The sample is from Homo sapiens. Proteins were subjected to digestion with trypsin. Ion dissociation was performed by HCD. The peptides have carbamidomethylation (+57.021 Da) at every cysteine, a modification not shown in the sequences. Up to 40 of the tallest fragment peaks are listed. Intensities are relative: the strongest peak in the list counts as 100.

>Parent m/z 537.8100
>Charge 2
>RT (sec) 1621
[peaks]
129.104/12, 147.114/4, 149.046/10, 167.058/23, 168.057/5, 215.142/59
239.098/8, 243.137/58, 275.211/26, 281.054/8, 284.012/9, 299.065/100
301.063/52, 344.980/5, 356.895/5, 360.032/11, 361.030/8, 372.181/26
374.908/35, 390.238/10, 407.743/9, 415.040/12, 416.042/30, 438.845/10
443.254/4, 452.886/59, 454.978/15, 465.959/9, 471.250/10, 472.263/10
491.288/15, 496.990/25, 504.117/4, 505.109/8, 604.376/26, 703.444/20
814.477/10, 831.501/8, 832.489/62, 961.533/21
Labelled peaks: y1-H2O (129.104) | y1 (147.114) | a2 (215.142) | b2 (243.137) | y2 (275.211) | b3 (372.181) | y3 (390.238) | y7-H2O^2+ (407.743) | a4 (443.254) | b4 (471.250) | y8-H2O^2+ (472.263) | y4 (491.288) | y5 (604.376) | y6 (703.444) | y7-H2O (814.477) | y7 (832.489) | y8 (961.533)
Putative peptide: LEEVLTN[Deamidated]KK
Match probability: 0.99
Mods: deamidation on N7 | Elemental formula: C47H83N11O17 | Theoretical neutral mass: 1073.5968 Da | Explained intensity: 45% | Bond coverage: 8 of 8 | Order taken from the database: none